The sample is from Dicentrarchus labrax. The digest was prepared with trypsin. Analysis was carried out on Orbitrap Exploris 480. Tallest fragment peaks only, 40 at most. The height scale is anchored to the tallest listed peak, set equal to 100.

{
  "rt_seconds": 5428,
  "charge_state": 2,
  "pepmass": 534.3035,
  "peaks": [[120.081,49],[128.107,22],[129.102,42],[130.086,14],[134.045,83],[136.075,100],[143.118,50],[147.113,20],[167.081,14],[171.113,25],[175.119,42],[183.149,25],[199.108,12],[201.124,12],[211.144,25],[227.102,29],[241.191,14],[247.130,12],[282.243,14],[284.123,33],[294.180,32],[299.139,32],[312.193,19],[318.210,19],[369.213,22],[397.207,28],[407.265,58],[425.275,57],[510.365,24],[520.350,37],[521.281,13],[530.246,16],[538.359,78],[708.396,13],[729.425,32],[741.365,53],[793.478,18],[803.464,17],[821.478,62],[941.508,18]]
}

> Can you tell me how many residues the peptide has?
Residue count: 10.

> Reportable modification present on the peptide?
Nope.

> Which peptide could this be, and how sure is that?
LPITLPEGID (98%)

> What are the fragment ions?
y1 (134.045) | a2 (183.149) | b2 (211.144) | y2 (247.130) | internal PEG (284.123) | internal PIT-H2O (294.180) | internal PIT (312.193) | internal LPEG (397.207) | b4-H2O (407.265) | b4 (425.275) | a5 (510.365) | b5-H2O (520.350) | y5 (530.246) | b5 (538.359) | a8 (793.478) | b8-H2O (803.464) | b8 (821.478)

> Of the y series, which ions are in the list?
y1, y2 and y5.